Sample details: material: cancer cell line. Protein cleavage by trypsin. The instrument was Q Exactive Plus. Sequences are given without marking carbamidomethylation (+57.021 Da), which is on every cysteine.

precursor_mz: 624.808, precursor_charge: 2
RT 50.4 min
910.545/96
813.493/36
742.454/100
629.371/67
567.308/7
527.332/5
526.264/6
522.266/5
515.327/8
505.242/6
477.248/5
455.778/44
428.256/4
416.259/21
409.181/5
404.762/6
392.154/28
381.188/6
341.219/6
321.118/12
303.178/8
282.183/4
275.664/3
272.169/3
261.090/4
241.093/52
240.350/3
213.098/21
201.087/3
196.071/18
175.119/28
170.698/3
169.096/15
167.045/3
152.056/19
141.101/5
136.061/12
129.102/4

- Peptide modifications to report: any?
  Yes, modified as follows: phosphorylation on S2.

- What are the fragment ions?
  141.101: internal-PA-CO; 169.096: internal-PA; 175.119: y1; 241.093: b3-H3PO4; 282.183: internal-PAL; 303.178: y2; 341.219: internal-VLQ; 409.181: b5-H3PO4; 416.259: y3; 455.778: y8(2+); 515.327: y4; 522.266: b6-H3PO4; 629.371: y5; 742.454: y6; 813.493: y7; 910.545: y8

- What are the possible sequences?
  GS(+79.97)NPALNVLQR
Probability correct: 99%

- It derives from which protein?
  E3 ubiquitin-protein ligase TRIP12 (TRIP12, Q14669), residues 1112 to 1122.

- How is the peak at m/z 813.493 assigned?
  m/z 813.493 is due to y7, that is, the last 7 residues (ALNVLQR), charge 1+.

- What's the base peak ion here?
  At m/z 742.454: y6, corresponding to the last 6 residues (LNVLQR), charge 1+.